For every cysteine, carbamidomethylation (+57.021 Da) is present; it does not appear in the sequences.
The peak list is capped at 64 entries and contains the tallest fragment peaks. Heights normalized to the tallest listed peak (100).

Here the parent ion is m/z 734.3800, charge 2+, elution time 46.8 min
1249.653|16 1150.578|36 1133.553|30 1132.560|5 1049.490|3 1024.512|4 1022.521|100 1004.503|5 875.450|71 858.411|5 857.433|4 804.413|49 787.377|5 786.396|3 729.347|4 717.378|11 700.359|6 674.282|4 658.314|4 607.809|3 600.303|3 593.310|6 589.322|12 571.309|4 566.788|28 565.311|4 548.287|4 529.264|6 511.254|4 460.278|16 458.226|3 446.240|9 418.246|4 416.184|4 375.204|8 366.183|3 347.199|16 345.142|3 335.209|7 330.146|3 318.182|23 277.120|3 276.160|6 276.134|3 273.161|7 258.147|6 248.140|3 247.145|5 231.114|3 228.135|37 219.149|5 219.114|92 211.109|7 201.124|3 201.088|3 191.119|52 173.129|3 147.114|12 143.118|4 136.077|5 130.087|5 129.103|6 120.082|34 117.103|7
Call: AFVQFASQEIAEK
Confidence: 50%
Could also be: AFVQFASQELAEK, 50%
Leucine and isoleucine cannot be told apart here.
Neutral mass: 1466.745 Da
Labelled peaks for the first candidate: 120.082 -> immonium F; 129.103 -> y1-H2O; 130.087 -> y1-NH3; 147.114 -> y1; 191.119 -> a2; 201.088 -> int AE; 219.114 -> b2; 219.149 -> int FV-CO; 228.135 -> int VQ; 247.145 -> int FV; 248.140 -> int QF-CO; 258.147 -> y2-H2O; 276.134 -> int QF; 276.160 -> y2; 318.182 -> b3; 345.142 -> int SQE; 375.204 -> int FVQ; 418.246 -> a4; 446.240 -> b4; 458.226 -> int SQEI; 460.278 -> y4; 565.311 -> a5; 566.788 -> y10-H2O++; 571.309 -> y5-H2O; 589.322 -> y5; 593.310 -> b5; 700.359 -> y6-NH3; 717.378 -> y6; 786.396 -> y7-H2O; 804.413 -> y7; 857.433 -> y8-H2O; 875.450 -> y8; 1004.503 -> y9-H2O; 1022.521 -> y9; 1132.560 -> y10-H2O; 1133.553 -> y10-NH3; 1150.578 -> y10; 1249.653 -> y11

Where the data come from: Sample organism: Homo sapiens. For these spectra the fragmentation method was HCD.